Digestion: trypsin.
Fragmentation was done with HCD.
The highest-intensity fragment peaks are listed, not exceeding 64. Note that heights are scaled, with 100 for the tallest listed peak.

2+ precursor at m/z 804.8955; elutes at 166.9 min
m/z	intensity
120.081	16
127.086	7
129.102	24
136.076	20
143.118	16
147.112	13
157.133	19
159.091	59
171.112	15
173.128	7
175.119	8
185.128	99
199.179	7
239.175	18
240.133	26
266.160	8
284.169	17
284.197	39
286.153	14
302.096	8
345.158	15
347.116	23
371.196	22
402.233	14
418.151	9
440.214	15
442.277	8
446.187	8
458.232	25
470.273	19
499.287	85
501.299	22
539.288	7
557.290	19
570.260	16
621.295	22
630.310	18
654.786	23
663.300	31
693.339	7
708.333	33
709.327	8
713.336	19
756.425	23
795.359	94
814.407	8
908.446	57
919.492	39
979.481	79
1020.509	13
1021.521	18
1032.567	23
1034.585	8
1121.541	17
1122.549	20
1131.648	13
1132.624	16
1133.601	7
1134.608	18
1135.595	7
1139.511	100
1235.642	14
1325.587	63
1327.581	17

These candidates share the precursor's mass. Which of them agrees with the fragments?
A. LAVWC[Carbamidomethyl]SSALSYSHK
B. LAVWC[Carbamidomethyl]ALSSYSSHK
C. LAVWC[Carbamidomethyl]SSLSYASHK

B - LAVWC[Carbamidomethyl]ALSSYSSHK. Totals of matched b and y ions: 12 for A, 16 for B and 11 for C.

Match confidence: 0.99
Annotated peaks:
1139.51: y10
185.13: b2
795.36: y7
979.48: y9
1325.59: y11
159.09: immonium W
908.45: y8
284.20: b3
708.33: y6
663.30: y11^2
458.23: y4
129.10: y1-H2O
654.79: y11-NH3^2
347.12: int. WC[Carbamidomethyl]
621.30: y5
136.08: immonium Y
470.27: b4
157.13: a2
630.31: b5
284.17: y2
143.12: int. AV-CO
570.26: y10^2
171.11: int. AV
345.16: int. C[Carbamidomethyl]AL
286.15: int. VW
147.11: y1
418.15: int. WC[Carbamidomethyl]A
442.28: a4
446.19: int. VWC[Carbamidomethyl]
266.16: y2-H2O